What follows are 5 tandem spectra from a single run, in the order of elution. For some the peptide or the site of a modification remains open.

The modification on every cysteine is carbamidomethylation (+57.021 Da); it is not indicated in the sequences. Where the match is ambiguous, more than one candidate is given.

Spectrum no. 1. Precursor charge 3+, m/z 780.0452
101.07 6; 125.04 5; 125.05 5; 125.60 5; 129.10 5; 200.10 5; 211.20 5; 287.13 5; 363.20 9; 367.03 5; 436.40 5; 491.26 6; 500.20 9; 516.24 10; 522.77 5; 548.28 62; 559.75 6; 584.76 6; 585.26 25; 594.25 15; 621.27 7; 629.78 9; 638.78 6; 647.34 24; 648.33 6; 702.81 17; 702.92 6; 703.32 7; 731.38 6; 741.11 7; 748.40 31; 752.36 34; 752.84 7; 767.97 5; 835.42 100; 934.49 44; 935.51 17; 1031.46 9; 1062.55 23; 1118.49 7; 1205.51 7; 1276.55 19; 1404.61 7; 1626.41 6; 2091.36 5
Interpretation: KGALETDNSN(+0.98)SSAQVSTVGQTSR (confidence 0.50); alternatively KGALETDN(+0.98)SNSSAQVSTVGQTSR (confidence 0.50)
The doubt is over which residue is modified.
Annotation for the first candidate: immonium Q at 101.07, internal AQ at 200.10, internal SAQ at 287.13, y3 at 363.20, y4 at 491.26, b10²⁺ at 516.24, y10-H2O²⁺ at 522.77, y5 at 548.28, b11²⁺ at 559.75, b12-H2O²⁺ at 594.25, b13-H2O²⁺ at 629.78, b13²⁺ at 638.78, y6 at 647.34, b14²⁺ at 702.81, y14-NH3²⁺ at 703.32, y7-NH3 at 731.38, y7 at 748.40, b15²⁺ at 752.36, y8 at 835.42, y9 at 934.49, b10 at 1031.46, y10 at 1062.55, b11 at 1118.49, b12 at 1205.51, b13 at 1276.55, b14 at 1404.61

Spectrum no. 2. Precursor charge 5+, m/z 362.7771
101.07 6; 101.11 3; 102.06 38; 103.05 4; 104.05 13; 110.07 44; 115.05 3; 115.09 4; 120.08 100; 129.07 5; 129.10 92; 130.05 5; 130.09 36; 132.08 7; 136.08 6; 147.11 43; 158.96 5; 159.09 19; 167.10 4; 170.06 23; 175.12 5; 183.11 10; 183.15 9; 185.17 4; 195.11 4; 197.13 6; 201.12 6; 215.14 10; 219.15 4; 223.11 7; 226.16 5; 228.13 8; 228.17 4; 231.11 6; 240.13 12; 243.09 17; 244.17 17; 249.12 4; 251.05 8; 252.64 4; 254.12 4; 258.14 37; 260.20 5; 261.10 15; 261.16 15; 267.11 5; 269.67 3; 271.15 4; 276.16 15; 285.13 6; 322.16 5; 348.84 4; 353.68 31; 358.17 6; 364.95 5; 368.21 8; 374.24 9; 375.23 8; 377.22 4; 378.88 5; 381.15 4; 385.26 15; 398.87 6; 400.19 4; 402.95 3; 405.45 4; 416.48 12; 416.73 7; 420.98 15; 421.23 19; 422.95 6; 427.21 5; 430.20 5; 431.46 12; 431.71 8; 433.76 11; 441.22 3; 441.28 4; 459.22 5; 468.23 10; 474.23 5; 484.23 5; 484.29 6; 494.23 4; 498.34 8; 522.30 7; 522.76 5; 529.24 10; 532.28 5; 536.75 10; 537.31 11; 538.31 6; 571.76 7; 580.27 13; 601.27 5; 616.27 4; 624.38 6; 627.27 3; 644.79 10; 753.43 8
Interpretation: SNREEMKFHEFVEK (confidence 0.99)
Modified residues: none
Intensity explained: 47%
Order not fixed by the main ion series: S1-E5, F8-H9
Annotation: immonium K at 101.11, immonium E at 102.06, immonium M at 104.05, immonium H at 110.07, immonium F at 120.08, y1-H2O at 129.10, y1-NH3 at 130.09, y1 at 147.11, y4-H2O²⁺ at 252.64, y2-H2O at 258.14, y2 at 276.16, y3 at 375.23, y9³⁺ at 398.87, internal NRE at 400.19, b10³⁺ at 430.20, y7²⁺ at 468.23, y4 at 522.30, internal NREE at 529.24, y8²⁺ at 532.28, b9-NH3²⁺ at 571.76, b9²⁺ at 580.27, b5 at 616.27, b10²⁺ at 644.79

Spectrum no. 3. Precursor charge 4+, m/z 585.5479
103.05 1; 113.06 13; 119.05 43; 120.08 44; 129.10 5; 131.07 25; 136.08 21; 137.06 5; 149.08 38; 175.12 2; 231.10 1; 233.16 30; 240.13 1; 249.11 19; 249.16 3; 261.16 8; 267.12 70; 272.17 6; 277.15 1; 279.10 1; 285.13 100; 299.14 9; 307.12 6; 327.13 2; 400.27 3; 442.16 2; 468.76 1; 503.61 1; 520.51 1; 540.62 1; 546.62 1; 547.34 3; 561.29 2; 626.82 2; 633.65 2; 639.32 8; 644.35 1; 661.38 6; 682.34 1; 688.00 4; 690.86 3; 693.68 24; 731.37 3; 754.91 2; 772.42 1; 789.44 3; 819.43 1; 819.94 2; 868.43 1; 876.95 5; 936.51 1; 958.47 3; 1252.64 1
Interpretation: FLYYDEKKMANFQNFKPR (confidence 0.99)
Modified residues: none
Intensity explained: 35%
Order not fixed by the main ion series: A10-N11
Annotation: immonium F at 120.08, immonium Y at 136.08, y1 at 175.12, a2 at 233.16, b2 at 261.16, y2 at 272.17, y3 at 400.27, internal YYD at 442.16, y7²⁺ at 468.76, y12³⁺ at 503.61, y16⁴⁺ at 520.51, y13³⁺ at 546.62, y4 at 547.34, y9²⁺ at 561.29, y10²⁺ at 626.82, y15³⁺ at 639.32, y5-NH3 at 644.35, y5 at 661.38, y11²⁺ at 690.86, y16³⁺ at 693.68, y17³⁺ at 731.37, y12²⁺ at 754.91, y6 at 789.44, y13²⁺ at 819.43, y13²⁺+i at 819.94, y14-NH3²⁺ at 868.43, y14²⁺ at 876.95, y7 at 936.51, y15²⁺ at 958.47, y10 at 1252.64

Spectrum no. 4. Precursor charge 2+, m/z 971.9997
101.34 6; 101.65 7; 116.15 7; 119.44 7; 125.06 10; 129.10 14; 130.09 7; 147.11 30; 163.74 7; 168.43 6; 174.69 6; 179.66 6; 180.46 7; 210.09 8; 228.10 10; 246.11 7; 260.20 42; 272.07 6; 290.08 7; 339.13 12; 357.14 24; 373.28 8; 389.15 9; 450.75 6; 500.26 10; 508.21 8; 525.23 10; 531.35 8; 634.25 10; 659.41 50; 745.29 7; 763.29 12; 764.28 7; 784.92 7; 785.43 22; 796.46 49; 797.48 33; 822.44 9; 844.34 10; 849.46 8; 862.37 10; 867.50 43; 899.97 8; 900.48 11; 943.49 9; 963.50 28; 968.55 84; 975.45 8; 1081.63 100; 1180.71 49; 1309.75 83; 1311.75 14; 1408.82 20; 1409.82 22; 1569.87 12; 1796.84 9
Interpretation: GSTECVEVLTAHGASALIK (confidence 0.99)
Modified residues: only the fixed ones
Intensity explained: 78%
Order not fixed by the main ion series: G13-A14, S15-A16
Annotation: y1-H2O at 129.10, y1-NH3 at 130.09, y1 at 147.11, b3-H2O at 228.10, b3 at 246.11, y2 at 260.20, internal EC-H2O at 272.07, internal EC at 290.08, b4-H2O at 357.14, y3 at 373.28, internal ECV at 389.15, y5 at 531.35, b6 at 634.25, y7 at 659.41, b7-H2O at 745.29, b7 at 763.29, y15²⁺ at 784.92, y8 at 796.46, b8-H2O at 844.34, y16²⁺ at 849.46, b8 at 862.37, y9 at 867.50, y17²⁺ at 899.97, y17²⁺+i at 900.48, y18²⁺ at 943.49, precursor-NH3²⁺ at 963.50, y10 at 968.55, b9 at 975.45, y11 at 1081.63, y12 at 1180.71, y13 at 1309.75, y14 at 1408.82, y14+i at 1409.82

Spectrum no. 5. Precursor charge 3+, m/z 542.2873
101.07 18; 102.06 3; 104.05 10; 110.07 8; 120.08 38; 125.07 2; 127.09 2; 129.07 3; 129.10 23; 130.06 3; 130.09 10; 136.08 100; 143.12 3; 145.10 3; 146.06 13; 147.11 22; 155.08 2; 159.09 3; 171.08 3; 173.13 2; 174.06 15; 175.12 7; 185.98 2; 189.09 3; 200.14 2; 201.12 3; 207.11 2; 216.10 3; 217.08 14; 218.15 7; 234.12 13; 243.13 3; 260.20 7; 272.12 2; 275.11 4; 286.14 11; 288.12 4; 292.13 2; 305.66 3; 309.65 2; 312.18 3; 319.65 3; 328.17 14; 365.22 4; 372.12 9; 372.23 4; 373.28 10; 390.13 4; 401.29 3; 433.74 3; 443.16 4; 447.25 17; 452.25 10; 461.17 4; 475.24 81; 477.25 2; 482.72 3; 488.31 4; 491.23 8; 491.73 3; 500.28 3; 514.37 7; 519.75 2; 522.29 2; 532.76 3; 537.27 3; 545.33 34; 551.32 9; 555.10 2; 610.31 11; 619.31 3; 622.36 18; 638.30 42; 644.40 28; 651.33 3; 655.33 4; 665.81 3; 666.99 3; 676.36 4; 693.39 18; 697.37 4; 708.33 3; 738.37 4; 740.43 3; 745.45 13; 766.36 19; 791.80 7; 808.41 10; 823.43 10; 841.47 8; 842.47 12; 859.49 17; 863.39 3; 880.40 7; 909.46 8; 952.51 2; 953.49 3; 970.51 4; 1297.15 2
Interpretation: RGNFYQNTVGDLLK (confidence 0.99)
Modified residues: none
Intensity explained: 64%
Order not fixed by the main ion series: R1-N3
Annotation: immonium Q at 101.07, immonium F at 120.08, y1-H2O at 129.10, y1-NH3 at 130.09, immonium Y at 136.08, y1 at 147.11, internal TV-CO at 173.13, internal TV at 201.12, internal NT at 216.10, y2 at 260.20, internal VGD at 272.12, internal GDL at 286.14, internal YQ at 292.13, b5²⁺ at 319.65, b3 at 328.17, y3 at 373.28, a4 at 447.25, b4 at 475.24, b8-NH3²⁺ at 482.72, y4 at 488.31, b8²⁺ at 491.23, y5 at 545.33, a5 at 610.31, b5 at 638.30, y6 at 644.40, a6 at 738.37, y7 at 745.45, b6 at 766.36, y8-H2O at 841.47, y8-NH3 at 842.47, y8 at 859.49, b7-NH3 at 863.39, b7 at 880.40, y9-NH3 at 970.51

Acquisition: Derived from Homo sapiens. Sample details: strain: HEK293T; medium: DMEM with 10% fetal calf serum and 2 mM glutamine; method: Q Exactive, HCD, label-free. The peptides result from digestion with trypsin. The experiment used HCD for fragmentation.